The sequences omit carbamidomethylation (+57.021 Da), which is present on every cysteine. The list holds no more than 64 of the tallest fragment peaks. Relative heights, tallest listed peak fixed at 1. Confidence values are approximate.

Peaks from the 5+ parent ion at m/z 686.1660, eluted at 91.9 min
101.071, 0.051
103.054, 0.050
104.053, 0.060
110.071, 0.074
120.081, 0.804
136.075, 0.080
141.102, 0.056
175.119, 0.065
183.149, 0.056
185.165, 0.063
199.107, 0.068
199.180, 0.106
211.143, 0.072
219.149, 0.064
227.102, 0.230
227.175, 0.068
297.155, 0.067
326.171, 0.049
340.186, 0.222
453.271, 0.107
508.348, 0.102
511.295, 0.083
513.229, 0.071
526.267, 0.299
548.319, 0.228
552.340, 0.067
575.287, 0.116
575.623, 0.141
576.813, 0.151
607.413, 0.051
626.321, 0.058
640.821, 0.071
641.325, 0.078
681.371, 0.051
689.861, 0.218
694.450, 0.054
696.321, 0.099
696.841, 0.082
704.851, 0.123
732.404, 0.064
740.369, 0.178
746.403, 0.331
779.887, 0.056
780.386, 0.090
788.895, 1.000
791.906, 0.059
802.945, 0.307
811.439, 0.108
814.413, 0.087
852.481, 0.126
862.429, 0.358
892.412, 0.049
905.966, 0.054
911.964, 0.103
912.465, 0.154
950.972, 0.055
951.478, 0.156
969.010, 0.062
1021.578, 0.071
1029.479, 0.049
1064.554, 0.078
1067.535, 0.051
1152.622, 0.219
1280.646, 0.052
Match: GKHFLLDPLMPELLVFPAQTDLHEHPLYR
Match probability: 0.99
Next best: n/a
Molecular formula: C161H244N40O41S | Calculated mass: 3425.7958 Da | Precursor error: -0.6 ppm | Share of listed intensity explained: 86% | Source protein: 28S rRNA (cytosine-C(5))-methyltransferase (NSUN5, Q96P11) | Organism: Homo sapiens | Precursor neutral mass: 3425.794 Da
Ions assigned:
175.119 y1
548.319 y4
814.413 y6
951.478 y7
1064.554 y8
1280.646 y10
640.821 y10^2+
704.851 y11^2+
740.369 y12^2+
788.895 y13^2+
526.267 y13^3+
862.429 y14^2+
575.287 y14^3+
911.964 y15^2+
811.439 b7
1021.578 b9
511.295 b9^2+
1152.622 b10
576.813 b10^2+
689.861 b12^2+
746.403 b13^2+
802.945 b14^2+
852.481 b15^2+
779.887 y13-H2O^2+
780.386 y13-NH3^2+
183.149 internal PL-CO
199.107 internal PE-CO
199.180 internal LL-CO
211.143 internal PL
227.102 internal PE
227.175 internal LL
297.155 internal PAQ
326.171 internal LDP
340.186 internal PEL
453.271 internal PELL
513.229 internal PAQTD
552.340 internal PELLV
101.071 Imm-Q
104.053 Imm-M
110.071 Imm-H
120.081 Imm-F
136.075 Imm-Y
575.623 y14^3+ M+1
641.325 y10^2+ M+1
912.465 y15^2+ M+1

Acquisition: Species sampled: Homo sapiens. Experimental condition: extract: whole proteome; method: triplex SILAC (light/medium/heavy), basic reversed-phase fractionation, Q Exactive; silac mix: light lenalidomide 1 uM, medium lenalidomide 10 uM, heavy DMSO; fraction: 08. Enzyme: trypsin. Method used for fragmentation: HCD.